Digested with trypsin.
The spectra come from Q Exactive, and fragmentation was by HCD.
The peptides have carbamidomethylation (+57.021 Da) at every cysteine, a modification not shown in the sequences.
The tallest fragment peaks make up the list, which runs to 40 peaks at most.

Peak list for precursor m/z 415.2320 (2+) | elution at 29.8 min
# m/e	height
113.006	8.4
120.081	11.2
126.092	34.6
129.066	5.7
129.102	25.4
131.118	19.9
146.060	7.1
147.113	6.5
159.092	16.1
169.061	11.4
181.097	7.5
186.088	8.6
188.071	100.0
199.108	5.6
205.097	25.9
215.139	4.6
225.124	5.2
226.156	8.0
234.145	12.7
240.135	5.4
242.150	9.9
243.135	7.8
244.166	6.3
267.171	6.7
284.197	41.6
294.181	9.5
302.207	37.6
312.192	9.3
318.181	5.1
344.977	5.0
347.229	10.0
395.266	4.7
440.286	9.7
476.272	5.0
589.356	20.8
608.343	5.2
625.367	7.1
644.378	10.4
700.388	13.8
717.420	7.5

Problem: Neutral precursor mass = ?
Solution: Multiplying (m/z − 1.00728) by 2 gives a neutral mass of 828.449 Da.

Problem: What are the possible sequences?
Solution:
1. GQKPTLW: 90%

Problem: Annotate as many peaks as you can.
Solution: {"y(1)": 205.097, "y(2)": 318.181, "y(5)": 644.378, "b(2)": 186.088, "b(6)": 625.367, "b(2)-NH3": 169.061, "b(6)-NH3": 608.343, "W immonium": 159.092}